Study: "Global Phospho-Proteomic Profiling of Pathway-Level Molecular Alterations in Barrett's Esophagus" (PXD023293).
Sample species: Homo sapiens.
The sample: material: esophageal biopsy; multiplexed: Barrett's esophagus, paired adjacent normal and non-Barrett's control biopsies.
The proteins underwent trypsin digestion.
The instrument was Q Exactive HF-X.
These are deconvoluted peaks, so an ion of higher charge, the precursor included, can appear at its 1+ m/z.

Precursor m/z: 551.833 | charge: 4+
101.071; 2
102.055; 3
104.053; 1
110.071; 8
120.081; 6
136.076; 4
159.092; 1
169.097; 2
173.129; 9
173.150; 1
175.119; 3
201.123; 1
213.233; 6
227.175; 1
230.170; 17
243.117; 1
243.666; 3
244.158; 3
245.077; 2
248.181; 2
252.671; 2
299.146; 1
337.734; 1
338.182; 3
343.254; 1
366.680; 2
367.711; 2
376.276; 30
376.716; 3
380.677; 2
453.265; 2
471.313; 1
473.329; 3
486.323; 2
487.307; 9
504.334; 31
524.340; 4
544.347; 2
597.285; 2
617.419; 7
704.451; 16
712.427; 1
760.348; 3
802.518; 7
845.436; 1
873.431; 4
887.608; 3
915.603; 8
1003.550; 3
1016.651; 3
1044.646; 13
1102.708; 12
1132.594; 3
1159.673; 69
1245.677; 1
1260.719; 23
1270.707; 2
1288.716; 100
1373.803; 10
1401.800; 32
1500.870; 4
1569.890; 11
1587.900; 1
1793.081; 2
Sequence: [TMT6plex]-SK[TMT6plex]QLEDELVSLQK[TMT6plex] [99%]
Mods: a TMT 6/10/11-plex tag on the N-terminus, a TMT 6/10/11-plex tag on K2 and a TMT 6/10/11-plex tag on K13; Bonds covered: 11 of 12; Protein match: Tropomyosin alpha-1 chain (TPM1, P09493); Neutral mass: 2203.303 Da
Ion assignments: 376.276 y1+ | 504.334 y2+ | 252.671 y2++ | 617.419 y3+ | 704.451 y4+ | 337.734 b2++ | 802.518 b3+ | 915.603 b4+ | 1044.646 b5+ | 1159.673 b6+ | 1288.716 b7+ | 1401.800 b8+ | 1500.870 b9+ | 1587.900 b10+ | 486.323 y2-H2O+ | 487.307 y2-NH3+ | 244.158 y2-NH3++ | 1270.707 b7-H2O+ | 1569.890 b10-H2O+ | 887.608 a4+ | 1016.651 a5+ | 1260.719 a7+ | 1373.803 a8+ | 173.129 int(SL-CO) | 201.123 int(SL) | 245.077 int(ED) | 101.071 Imm-Q | 102.055 Imm-E | 230.170 whole tag